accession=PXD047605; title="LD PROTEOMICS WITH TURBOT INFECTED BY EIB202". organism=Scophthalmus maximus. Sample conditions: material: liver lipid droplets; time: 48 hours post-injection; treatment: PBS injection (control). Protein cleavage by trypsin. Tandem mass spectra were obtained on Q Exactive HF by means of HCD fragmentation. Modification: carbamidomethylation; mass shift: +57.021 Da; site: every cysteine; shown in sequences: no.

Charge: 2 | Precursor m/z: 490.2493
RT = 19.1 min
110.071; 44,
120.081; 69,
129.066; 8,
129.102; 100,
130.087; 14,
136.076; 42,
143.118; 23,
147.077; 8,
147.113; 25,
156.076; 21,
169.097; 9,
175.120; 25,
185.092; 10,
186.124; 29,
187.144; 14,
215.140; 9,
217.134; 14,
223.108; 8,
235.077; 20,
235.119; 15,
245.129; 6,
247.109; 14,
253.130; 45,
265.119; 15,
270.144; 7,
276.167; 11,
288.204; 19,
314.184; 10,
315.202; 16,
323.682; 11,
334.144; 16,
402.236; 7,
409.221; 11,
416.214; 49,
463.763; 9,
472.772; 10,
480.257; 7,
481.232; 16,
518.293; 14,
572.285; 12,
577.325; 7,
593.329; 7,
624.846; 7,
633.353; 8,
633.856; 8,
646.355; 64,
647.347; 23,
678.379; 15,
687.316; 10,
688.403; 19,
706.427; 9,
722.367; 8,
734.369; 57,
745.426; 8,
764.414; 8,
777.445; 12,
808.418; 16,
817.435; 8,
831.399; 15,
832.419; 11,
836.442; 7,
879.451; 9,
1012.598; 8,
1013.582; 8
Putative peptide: M[Oxidation]SVPFSPAK 0.98
Monoisotopic mass: 978.4845 Da
Precursor error: -0.4 ppm
Share of listed intensity explained: 31%
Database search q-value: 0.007
Fragment annotation: 129.102 = y1-H2O, 120.081 = imm. F, 646.355 = y6, 147.113 = y1, 235.077 = b2, 334.144 = b3, 315.202 = y3, 130.087 = y1-NH3, 323.682 = y6 2+, 745.426 = y7, 270.144 = b3-CH4SO, 402.236 = y4